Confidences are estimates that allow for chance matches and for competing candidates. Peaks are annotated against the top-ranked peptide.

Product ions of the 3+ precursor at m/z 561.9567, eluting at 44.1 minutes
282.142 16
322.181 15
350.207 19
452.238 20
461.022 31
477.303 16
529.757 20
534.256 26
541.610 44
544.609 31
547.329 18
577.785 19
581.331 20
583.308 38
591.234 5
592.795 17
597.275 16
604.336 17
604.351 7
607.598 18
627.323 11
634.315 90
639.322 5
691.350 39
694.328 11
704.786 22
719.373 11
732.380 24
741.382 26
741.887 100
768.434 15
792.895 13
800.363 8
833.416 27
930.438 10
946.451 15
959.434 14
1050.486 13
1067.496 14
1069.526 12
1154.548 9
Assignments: y5+ 604.336, y6+ 719.373, y7+ 833.416, y9+ 1067.496, y9++ 534.256, y10+ 1154.548, y10++ 577.785, y11++ 634.315, y13++ 741.382, y9-NH3+ 1050.486, y13-H2O++ 732.380
Top hit: TTTIISFSNDETARK - firm, 99%
PTMs: none
Precursor error: +0.4 ppm
Intensity explained: 31%
Cleavages seen: 7 of 14
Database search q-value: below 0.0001

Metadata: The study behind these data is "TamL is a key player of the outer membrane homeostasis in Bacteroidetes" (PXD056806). The sample originates from Flavobacterium johnsoniae. Recorded for this sample: medium: CYE medium. The protease here was trypsin. Instrument = timsTOF Pro.